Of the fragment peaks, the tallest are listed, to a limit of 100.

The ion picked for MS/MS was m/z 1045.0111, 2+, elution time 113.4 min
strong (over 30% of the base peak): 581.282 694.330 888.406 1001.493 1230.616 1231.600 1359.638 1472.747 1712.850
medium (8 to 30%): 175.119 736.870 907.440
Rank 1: VLM[Oxidation]QELETQLGHGWFER
Reliability: fairly high
Theoretical neutral mass: 2088.0099 Da
Share of listed intensity explained: 80%
Observed mass: 2088.008 Da
Residues whose order the peaks leave open: V1-E5, T8-Q9, G11-H12, G13-E16
Fragment annotation:
175.119	y1
694.330	y5
736.870	y12++
888.406	y7
1001.493	y8
1230.616	y10
1359.638	y11
1472.747	y12

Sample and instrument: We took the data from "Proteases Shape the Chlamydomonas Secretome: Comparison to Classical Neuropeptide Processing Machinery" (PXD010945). Source organism: Chlamydomonas reinhardtii. Conditions of this sample: material: soluble secretome of mating gametes; extract: SDS-PAGE gel slice, tryptic digest. Protein cleavage by trypsin. What were the spectra measured on? Orbitrap Fusion.